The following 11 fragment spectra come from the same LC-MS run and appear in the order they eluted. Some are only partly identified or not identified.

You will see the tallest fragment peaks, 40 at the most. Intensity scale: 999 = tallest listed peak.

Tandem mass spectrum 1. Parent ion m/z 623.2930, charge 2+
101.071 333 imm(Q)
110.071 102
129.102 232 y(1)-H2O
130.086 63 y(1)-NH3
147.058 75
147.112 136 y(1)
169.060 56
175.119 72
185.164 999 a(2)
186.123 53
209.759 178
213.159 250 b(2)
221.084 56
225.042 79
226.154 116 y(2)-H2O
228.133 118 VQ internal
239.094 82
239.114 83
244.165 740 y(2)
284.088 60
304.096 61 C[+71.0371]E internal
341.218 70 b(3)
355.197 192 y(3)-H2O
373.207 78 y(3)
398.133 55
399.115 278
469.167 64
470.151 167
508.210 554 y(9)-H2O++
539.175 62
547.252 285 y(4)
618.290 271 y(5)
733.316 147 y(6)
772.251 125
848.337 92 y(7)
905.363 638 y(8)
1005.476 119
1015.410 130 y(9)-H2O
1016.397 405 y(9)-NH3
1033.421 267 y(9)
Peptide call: LVQGDDAC[+71.0371]EPK
Confidence: fairly high
Next best: -

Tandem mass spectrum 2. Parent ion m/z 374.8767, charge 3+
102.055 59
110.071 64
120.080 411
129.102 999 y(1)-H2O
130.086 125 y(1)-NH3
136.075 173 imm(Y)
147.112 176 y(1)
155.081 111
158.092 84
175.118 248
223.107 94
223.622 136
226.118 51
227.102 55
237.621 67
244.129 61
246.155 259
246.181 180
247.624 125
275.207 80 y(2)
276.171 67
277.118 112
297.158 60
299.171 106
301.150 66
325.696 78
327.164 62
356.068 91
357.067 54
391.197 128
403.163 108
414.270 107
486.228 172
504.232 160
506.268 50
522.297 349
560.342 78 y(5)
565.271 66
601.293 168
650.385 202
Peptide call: QALSYAVDKK
Confidence: fairly high
Next best: -

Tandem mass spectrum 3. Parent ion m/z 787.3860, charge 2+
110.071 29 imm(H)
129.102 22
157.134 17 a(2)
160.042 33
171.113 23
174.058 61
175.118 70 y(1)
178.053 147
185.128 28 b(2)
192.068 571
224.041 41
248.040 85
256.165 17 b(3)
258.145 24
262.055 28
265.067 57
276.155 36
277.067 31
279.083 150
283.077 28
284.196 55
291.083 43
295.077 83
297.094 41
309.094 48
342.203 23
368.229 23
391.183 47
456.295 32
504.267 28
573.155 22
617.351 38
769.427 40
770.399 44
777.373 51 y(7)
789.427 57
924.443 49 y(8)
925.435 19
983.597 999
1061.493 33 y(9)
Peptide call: ALAEQHFGETVSER
Confidence: fairly high
Next best: -

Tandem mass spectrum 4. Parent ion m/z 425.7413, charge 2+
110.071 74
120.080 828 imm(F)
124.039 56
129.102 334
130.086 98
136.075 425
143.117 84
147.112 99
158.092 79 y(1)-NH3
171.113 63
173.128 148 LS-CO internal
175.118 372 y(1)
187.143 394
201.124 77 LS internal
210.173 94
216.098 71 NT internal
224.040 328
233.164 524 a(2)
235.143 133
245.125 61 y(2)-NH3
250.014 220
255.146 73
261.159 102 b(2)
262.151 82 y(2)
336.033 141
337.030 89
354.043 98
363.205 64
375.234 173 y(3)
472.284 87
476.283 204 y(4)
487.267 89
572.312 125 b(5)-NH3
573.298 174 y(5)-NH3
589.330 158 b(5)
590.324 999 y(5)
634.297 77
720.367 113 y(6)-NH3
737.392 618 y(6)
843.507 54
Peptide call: IFNTLSR
Confidence: high
Next best: -

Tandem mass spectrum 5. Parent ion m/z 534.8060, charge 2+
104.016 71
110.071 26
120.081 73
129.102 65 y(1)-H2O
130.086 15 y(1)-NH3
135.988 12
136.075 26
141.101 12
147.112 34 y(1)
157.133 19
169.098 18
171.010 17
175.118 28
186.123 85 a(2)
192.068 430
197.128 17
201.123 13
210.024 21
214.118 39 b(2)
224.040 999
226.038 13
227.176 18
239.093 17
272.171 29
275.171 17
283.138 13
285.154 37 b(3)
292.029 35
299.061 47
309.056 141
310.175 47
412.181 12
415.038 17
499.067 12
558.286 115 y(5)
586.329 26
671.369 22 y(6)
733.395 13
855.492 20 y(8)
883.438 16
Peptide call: NVALIPGQEK
Confidence: fairly high
Next best: -

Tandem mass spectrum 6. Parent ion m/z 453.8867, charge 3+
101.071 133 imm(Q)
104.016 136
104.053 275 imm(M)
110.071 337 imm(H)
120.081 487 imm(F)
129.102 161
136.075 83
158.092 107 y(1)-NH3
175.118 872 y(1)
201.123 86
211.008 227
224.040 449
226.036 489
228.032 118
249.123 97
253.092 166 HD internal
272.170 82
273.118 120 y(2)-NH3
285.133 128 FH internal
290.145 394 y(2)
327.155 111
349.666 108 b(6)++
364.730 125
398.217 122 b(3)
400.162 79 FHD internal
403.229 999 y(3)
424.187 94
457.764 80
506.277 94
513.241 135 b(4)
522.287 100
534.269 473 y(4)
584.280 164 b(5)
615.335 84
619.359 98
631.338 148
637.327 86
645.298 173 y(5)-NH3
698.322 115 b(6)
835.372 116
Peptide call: LFHDANQMLDR
Confidence: high
Next best: -

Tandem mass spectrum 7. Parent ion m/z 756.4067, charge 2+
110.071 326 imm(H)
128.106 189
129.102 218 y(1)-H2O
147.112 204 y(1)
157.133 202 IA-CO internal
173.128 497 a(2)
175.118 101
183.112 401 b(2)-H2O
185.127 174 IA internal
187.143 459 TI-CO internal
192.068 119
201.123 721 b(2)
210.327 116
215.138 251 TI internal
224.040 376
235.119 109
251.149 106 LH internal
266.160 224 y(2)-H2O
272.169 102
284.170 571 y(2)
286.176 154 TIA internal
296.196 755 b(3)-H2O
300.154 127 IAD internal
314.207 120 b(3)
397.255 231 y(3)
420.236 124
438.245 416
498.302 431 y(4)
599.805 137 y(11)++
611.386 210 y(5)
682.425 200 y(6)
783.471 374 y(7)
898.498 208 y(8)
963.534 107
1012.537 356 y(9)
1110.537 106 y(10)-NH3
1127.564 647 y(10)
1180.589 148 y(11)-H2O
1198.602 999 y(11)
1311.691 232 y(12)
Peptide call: VTIADNDTALTLHK
Confidence: high
Next best: -

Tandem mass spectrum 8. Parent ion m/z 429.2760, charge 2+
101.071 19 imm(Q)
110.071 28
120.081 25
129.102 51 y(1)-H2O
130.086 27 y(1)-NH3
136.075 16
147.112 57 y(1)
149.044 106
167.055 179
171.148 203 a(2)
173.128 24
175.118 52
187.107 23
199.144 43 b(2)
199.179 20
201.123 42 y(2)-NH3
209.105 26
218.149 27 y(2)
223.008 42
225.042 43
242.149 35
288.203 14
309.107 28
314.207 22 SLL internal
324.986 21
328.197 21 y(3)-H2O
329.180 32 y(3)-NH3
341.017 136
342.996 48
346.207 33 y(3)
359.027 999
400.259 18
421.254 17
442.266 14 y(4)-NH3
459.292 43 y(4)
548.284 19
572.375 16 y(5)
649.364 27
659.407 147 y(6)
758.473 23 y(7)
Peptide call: VVSLLQAK
Confidence: high
Next best: -

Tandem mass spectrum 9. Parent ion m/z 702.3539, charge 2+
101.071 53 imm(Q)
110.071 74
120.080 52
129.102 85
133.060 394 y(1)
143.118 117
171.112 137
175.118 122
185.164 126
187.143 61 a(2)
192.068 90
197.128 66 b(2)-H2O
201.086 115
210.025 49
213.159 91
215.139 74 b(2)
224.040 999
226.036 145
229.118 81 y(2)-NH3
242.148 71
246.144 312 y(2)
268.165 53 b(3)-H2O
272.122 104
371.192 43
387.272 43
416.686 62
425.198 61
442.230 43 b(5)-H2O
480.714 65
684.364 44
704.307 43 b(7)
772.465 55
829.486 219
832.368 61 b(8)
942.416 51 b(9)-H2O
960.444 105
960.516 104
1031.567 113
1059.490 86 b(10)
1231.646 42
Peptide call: LTASSDEQQVVIN
Confidence: high
Next best: -
Likely interfering peptide: AVAEAMGSQAVIVR, 2+, precursor 701.38. Ions: b(2) (171.112) | y(1) (175.118) | b(3) (242.148) | b(4) (371.192) | y(3) (387.272) | y(7) (772.465) | y(8) (829.486) | y(10) (1031.567) | y(12) (1231.646)

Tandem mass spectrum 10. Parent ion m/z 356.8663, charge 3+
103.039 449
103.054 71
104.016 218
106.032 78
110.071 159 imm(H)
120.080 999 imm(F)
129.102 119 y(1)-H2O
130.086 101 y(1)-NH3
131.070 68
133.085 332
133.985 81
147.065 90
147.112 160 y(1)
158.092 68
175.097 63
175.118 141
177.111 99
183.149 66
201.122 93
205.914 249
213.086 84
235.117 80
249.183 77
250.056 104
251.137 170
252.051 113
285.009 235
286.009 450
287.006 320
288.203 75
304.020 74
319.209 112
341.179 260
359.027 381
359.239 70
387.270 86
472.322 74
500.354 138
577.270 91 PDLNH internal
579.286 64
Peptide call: FPDLNHVVK
Confidence: low
Next best: -

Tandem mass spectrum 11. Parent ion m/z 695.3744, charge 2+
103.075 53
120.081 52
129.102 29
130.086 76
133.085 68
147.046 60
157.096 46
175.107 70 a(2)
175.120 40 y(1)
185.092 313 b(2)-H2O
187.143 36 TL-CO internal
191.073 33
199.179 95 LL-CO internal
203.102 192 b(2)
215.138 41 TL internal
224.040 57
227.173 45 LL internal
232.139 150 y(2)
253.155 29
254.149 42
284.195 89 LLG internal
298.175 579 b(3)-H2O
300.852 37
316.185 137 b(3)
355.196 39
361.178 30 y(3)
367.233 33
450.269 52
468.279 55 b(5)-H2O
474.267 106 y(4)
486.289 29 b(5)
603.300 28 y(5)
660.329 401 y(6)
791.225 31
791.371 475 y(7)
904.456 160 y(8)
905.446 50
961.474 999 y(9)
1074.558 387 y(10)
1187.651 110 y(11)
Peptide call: TTLLGLMGELEGR
Confidence: high
Next best: -

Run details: Proteins were cut into peptides with trypsin. What were the spectra measured on? Q Exactive HF.